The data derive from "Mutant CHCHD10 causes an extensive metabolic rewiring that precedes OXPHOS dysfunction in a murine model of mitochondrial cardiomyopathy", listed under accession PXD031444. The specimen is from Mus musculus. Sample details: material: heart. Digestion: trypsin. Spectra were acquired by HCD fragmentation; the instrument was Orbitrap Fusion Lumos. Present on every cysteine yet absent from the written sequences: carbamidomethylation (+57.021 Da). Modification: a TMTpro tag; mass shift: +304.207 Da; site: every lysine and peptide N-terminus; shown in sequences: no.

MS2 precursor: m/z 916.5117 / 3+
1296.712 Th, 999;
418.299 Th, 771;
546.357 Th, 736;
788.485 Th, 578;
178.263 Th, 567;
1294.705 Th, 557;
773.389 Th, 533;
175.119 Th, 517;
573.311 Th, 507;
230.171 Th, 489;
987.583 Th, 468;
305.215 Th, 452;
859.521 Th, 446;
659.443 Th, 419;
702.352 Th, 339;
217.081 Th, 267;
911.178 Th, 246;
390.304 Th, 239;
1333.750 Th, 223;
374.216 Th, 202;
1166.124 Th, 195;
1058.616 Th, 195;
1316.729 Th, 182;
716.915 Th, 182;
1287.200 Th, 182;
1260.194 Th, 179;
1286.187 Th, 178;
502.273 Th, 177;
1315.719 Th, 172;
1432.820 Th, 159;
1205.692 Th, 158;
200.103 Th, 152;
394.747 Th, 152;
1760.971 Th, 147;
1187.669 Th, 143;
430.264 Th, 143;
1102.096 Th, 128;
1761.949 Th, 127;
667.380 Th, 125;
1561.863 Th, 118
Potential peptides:
  LQLEAQAQEVQKAEAQAQR 90%
Modifications: only the fixed ones
Elemental formula: C105[13C]14H201N31[15N]4O38
Matched intensity: 65%
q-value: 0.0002
Precursor neutral mass: 2746.513 Da
Order not shown by the fragments: A17-Q18
Peak assignments:
1296.712 Th, 999 [?];
418.299 Th, 771 [b1];
546.357 Th, 736 [b2];
788.485 Th, 578 [b4];
178.263 Th, 567 [?];
1294.705 Th, 557 [?];
773.389 Th, 533 [y7];
175.119 Th, 517 [y1];
573.311 Th, 507 [y5];
230.171 Th, 489 [?];
987.583 Th, 468 [b6];
305.215 Th, 452 [whole tag];
859.521 Th, 446 [b5];
659.443 Th, 419 [b3];
702.352 Th, 339 [y6];
217.081 Th, 267 [?];
911.178 Th, 246 [?];
390.304 Th, 239 [a1];
1333.750 Th, 223 [y9];
374.216 Th, 202 [y3];
1166.124 Th, 195 [?];
1058.616 Th, 195 [b7];
1316.729 Th, 182 [y9-17];
716.915 Th, 182 [y10^2];
1287.200 Th, 182 [?];
1260.194 Th, 179 [?];
1286.187 Th, 178 [?];
502.273 Th, 177 [y4];
1315.719 Th, 172 [b9];
1432.820 Th, 159 [y10];
1205.692 Th, 158 [y8];
200.103 Th, 152 [internal-AQ];
394.747 Th, 152 [?];
1760.971 Th, 147 [y13];
1187.669 Th, 143 [b16^2];
430.264 Th, 143 [?];
1102.096 Th, 128 [?];
1761.949 Th, 127 [?];
667.380 Th, 125 [y9^2];
1561.863 Th, 118 [y11]